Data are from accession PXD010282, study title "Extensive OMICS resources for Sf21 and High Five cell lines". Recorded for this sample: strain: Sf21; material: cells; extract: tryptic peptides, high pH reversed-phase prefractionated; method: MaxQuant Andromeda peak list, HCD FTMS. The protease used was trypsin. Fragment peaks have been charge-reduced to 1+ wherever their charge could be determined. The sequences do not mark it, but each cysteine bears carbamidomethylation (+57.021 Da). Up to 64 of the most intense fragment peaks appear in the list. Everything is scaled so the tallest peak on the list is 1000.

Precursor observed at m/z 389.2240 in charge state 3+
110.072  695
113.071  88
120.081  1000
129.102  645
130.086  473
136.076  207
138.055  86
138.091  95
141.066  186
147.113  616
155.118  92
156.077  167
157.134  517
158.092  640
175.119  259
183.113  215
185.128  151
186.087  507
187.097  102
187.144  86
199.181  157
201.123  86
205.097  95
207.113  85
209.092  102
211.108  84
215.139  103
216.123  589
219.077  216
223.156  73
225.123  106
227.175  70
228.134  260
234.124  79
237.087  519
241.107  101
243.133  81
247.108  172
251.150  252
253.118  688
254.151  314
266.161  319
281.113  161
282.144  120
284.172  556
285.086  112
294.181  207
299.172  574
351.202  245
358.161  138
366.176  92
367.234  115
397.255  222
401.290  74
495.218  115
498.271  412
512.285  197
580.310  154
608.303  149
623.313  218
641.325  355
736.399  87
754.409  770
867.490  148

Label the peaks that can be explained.
110.072 = imm H; 129.102 = y1-H2O; 130.086 = y1-NH3; 147.113 = y1; 211.108 = b2-NH3; 228.134 = b2; 266.161 = y2-H2O; 282.144 = b3-NH3; 284.172 = y2; 299.172 = b3; 358.161 = int(LED); 366.176 = int(DLH); 397.255 = y3; 495.218 = int(EDLH); 512.285 = y4; 623.313 = y5-H2O; 641.325 = y5; 736.399 = y6-H2O; 754.409 = y6; 867.490 = y7

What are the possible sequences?
INAILEDLHK
Est. probability: 99%

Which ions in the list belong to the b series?
b2 and b3.

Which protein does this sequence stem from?
Telomere-associated protein RIF1 (LOC118266703, A0A9R0D0H2, Spodoptera frugiperda), residues 856 to 865 (other genes whose proteins hold it: 1).

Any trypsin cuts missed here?
Missed sites: 0.

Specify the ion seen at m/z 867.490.
Peak at m/z 867.490, assigned y7: the last 7 residues (ILEDLHK), charge 1+.